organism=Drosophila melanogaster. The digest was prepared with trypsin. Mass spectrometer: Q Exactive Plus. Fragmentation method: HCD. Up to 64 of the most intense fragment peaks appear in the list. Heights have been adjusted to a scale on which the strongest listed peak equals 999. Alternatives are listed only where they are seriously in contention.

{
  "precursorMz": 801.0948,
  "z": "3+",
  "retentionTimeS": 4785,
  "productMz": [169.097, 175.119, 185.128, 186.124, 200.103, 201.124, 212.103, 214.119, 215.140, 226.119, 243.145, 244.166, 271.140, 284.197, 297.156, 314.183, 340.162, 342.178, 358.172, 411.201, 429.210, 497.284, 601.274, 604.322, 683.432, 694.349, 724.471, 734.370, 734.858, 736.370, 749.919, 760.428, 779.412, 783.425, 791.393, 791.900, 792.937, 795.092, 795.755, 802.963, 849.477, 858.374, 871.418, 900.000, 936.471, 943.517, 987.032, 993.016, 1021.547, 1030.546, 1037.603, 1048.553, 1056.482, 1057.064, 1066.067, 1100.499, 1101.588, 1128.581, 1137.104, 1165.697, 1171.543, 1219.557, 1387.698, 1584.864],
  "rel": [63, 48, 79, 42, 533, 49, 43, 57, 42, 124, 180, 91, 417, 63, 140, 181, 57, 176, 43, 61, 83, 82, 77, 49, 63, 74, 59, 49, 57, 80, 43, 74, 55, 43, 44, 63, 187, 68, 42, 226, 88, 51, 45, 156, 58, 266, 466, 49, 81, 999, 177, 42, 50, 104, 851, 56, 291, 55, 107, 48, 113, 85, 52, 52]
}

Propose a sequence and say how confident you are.
GAAAASSSTISSSSAKPTDITHLIK (99%)

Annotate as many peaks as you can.
1030.546 [y20^2], 1066.067 [y21^2], 200.103 [b3], 987.032 [y19^2], 271.140 [b4], 1101.588 [y22^2], 943.517 [y18^2], 792.937 [y15^2], 314.183 [a5], 243.145 [a4], 1037.603 [y9], 342.178 [b5], 900.000 [y17^2], 1137.104 [y23^2], 1057.064 [y21-H2O^2], 849.477 [y16^2], 429.210 [b6], 1021.547 [y20-H2O^2], 795.092 [precursor-H2O^3], 411.201 [b6-H2O], 724.471 [y6], 214.119 [internal AAA], 1584.864 [y15], 201.124 [internal IS], 1165.697 [y10], 215.140 [internal TI]